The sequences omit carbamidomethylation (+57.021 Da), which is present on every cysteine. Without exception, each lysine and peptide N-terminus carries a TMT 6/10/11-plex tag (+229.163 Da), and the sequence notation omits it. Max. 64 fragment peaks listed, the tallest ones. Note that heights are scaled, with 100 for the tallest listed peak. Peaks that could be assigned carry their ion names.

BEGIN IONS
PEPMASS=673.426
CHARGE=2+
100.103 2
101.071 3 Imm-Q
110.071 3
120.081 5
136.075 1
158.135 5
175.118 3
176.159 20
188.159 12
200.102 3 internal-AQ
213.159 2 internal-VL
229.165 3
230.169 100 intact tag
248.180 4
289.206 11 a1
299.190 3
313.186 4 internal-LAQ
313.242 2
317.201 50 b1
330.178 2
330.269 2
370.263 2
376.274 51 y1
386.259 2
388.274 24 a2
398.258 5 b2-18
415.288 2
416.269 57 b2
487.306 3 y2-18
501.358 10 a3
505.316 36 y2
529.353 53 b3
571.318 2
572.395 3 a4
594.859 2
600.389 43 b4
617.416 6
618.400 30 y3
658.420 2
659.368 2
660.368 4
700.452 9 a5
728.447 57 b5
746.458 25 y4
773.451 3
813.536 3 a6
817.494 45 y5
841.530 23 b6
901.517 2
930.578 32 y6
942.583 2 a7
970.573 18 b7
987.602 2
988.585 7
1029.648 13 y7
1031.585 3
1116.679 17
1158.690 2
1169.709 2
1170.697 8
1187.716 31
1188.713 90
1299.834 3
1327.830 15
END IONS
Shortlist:
- SVLAQIEK	0.99
Mods: only the fixed ones; Theoretical neutral mass: 1344.8382 Da; Share of listed intensity explained: 72%; Backbone bonds with an ion: 7 of 7; Organism: Nematostella vectensis; Residues the ladder does not order: none

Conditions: The sample was obtained from Nematostella vectensis. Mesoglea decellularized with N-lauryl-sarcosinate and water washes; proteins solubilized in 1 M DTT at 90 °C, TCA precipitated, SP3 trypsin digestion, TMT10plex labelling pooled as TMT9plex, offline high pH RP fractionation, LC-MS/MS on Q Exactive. Sample details: material: decellularized mesoglea (extracellular matrix). The digestion used trypsin. Instrument of acquisition: Q Exactive.